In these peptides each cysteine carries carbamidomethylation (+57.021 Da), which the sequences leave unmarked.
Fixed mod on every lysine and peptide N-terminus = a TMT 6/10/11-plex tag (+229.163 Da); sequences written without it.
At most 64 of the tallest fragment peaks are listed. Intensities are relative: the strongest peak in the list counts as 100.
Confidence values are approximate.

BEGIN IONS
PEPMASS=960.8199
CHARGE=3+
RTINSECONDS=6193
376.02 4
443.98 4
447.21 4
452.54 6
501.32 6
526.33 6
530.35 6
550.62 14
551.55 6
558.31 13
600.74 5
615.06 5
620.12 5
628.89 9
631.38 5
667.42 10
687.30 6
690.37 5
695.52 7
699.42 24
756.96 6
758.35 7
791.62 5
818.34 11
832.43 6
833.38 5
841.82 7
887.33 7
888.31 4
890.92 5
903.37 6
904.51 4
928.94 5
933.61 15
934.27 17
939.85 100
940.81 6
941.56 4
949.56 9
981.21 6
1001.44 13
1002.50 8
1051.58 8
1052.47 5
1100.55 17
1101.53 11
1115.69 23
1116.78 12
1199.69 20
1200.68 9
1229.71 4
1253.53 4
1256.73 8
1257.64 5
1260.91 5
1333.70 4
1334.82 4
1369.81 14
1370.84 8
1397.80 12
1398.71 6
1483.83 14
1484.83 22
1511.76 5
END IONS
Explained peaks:
695.52 → y4
1115.69 → y8
558.31 → y8²⁺
1229.71 → y9
1397.80 → y11
699.42 → y11²⁺
1511.76 → y12
1260.91 → y21²⁺
687.30 → b3
758.35 → b4
1100.55 → b7
1199.69 → b8
1256.73 → b9
628.89 → b9²⁺
1369.81 → b10
1483.83 → b11
1101.53 → b7+i
1116.78 → y8+i
1200.68 → b8+i
1257.64 → b9+i
1370.84 → b10+i
1398.71 → y11+i
First choice: MYYAENVVGLNPANPDAHTM(+15.99)AK [confident, 99%]
PTMs: oxidation on M20 | Calculated mass: 2879.4352 Da | Precursor mass error: +0.9 ppm | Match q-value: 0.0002 | Protein match: beta-N-acetylhexosaminidase (PAPYR_883, A0ABQ8UT37) | Organism: Paratrimastix pyriformis | Neutral mass: 2879.438 Da | Order taken from the database: E5-V7, P12-A13, P15-H18, T19-K22

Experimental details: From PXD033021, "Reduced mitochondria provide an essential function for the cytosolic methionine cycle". Taxonomy: Paratrimastix pyriformis. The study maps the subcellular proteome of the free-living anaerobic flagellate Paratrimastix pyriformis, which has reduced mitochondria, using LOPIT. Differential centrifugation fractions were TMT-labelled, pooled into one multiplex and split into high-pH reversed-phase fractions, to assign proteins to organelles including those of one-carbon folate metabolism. The sample: material: cells; tmt channels: differential centrifugation subcellular fractions (LOPIT). Proteolytic enzyme: trypsin. The spectra come from Orbitrap Fusion, and fragmentation was by CID. Fragment tolerance: 0.5 m/z.